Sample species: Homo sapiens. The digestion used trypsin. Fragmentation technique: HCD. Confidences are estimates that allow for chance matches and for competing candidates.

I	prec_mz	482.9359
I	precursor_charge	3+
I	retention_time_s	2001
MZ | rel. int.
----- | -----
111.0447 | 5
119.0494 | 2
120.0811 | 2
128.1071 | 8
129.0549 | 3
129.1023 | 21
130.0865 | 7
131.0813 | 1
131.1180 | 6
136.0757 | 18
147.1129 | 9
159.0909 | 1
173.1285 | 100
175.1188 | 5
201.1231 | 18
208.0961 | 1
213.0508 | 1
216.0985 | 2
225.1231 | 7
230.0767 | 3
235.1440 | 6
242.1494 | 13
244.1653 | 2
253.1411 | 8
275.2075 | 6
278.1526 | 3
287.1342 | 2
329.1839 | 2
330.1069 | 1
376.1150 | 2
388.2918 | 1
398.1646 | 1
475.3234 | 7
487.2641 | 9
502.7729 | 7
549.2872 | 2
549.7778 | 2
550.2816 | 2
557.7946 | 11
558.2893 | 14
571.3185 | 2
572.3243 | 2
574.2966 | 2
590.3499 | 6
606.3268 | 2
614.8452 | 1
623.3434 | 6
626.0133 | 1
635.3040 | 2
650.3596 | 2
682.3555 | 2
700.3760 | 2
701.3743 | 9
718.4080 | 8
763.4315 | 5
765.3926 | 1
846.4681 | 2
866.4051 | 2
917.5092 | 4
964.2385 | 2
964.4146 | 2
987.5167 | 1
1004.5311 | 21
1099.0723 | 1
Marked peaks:
m/z 129.1023: y_1-H2O
m/z 130.0865: y_1-NH3
m/z 147.1129: y_1
m/z 173.1285: a_2
m/z 201.1231: b_2
m/z 216.0985: internal QS
m/z 242.1494: internal IQ
m/z 275.2075: y_2
m/z 287.1342: internal QSA
m/z 329.1839: internal IQS
m/z 388.2918: y_3
m/z 475.3234: y_4
m/z 502.7729: y_9²⁺
m/z 557.7946: y_10-H2O²⁺
m/z 558.2893: y_10-NH3²⁺
m/z 590.3499: y_5
m/z 623.3434: y_11²⁺
m/z 718.4080: y_6
m/z 846.4681: y_7
m/z 917.5092: y_8
m/z 987.5167: y_9-NH3
m/z 1004.5311: y_9
Best candidate: SIIQSAQQDSIKK isolated at M+1, probability 0.90
Mods: none; Chemical formula: C61H108N18O22; Intensity explained: 66%; Bonds covered: 10 of 12; From protein: Stalled ribosome sensor GCN1 (GCN1, Q92616); Location: 777-789; Residues whose order the peaks leave open: S1-I2, I3-Q4